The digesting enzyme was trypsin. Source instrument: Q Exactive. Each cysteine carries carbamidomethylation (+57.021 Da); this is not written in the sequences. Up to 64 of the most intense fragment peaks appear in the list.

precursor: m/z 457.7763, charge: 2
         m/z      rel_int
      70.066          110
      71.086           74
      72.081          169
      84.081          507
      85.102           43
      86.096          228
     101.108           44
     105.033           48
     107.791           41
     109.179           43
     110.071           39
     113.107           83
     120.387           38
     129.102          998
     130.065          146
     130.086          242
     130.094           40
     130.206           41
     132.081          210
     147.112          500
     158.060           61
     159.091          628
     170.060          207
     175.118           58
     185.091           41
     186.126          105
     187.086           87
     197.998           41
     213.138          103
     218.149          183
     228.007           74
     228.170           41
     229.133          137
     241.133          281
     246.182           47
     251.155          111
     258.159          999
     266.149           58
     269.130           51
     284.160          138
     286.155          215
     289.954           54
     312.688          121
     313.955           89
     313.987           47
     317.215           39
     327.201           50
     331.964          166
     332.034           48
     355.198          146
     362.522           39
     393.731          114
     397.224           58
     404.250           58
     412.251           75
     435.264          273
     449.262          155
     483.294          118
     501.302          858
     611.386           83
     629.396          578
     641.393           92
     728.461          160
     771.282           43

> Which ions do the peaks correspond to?
m/z 147.11: y1 +K
m/z 218.15: y2 +A
m/z 317.22: y3 +V
m/z 404.25: y4 +S
m/z 501.30: y5 +P
m/z 251.16: y5^2
m/z 629.40: y6 +K
m/z 728.46: y7 +V
m/z 286.16: b2 +WV
m/z 129.10: y1-18
m/z 130.09: y1-17
m/z 483.29: y5-18
m/z 611.39: y6-18
m/z 397.22: b3-17
m/z 258.16: a2
m/z 449.26: precursor-17^2
m/z 185.09: internal PS
m/z 228.17: internal VK
m/z 266.15: internal PSV-18
m/z 284.16: internal PSV
m/z 355.20: internal PSVA
m/z 412.25: internal VKPS
m/z 70.07: immonium P
m/z 72.08: immonium V
m/z 84.08: immonium K-17
m/z 101.11: immonium K
m/z 159.09: immonium W

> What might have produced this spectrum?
{"WVKPSVAK": "near certain"}

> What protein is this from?
Large ribosomal subunit protein uL15c (RPL15, P25873), residues 242 to 249; the same sequence is also encoded elsewhere (other genes: 1).

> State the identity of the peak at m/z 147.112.
The peak at m/z 147.112 is the ion y1, which here means the last residue (K), charge 1+.

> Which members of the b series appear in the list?
b2.